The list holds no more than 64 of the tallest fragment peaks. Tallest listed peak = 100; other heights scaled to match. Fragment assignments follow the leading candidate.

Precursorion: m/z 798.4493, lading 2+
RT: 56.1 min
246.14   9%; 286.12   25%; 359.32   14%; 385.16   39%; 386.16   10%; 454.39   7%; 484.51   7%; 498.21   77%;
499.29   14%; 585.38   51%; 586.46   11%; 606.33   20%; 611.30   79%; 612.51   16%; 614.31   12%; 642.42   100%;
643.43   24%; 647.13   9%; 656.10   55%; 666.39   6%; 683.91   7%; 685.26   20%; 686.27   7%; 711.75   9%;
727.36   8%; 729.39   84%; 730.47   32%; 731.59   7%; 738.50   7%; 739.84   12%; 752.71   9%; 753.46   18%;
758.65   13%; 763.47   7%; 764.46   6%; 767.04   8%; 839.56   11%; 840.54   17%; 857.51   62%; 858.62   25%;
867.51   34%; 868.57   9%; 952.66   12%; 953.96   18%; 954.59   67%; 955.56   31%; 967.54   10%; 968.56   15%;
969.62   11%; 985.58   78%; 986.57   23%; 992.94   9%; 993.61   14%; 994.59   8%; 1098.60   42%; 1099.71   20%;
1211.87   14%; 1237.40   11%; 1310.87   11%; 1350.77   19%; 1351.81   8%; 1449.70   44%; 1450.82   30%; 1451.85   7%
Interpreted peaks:
729.39	y7
857.51	y8 +K
954.59	y9 +P
1098.60	y11 +SG
606.33	y12++ +L
385.16	b3 +RVE
498.21	b4 +L
585.38	b5 +S
642.42	b6 +G
867.51	b8 +PK
840.54	y8-NH3
993.61	y10-H2O
614.31	a6
839.56	a8 or y8-H2O
386.16	b3 isotope
499.29	b4 isotope
586.46	b5 isotope
643.43	b6 isotope
730.47	y7 isotope
858.62	y8 isotope
868.57	b8 isotope
955.56	y9 isotope
1099.71	y11 isotope
What it could be:
1) RVELSGPKAAEPVSR (confidence 98%)
Modified residues: none
Chemical formula: C68H118N22O22
Organism: Homo sapiens
Precursor neutral mass: 1594.884 Da

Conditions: The sample was taken from Homo sapiens. Digest: trypsin. Mass spectrometer: LTQ Orbitrap Elite. Fragmentation method: CID. Fragments were measured at unit resolution, so match them within 0.5 m/z.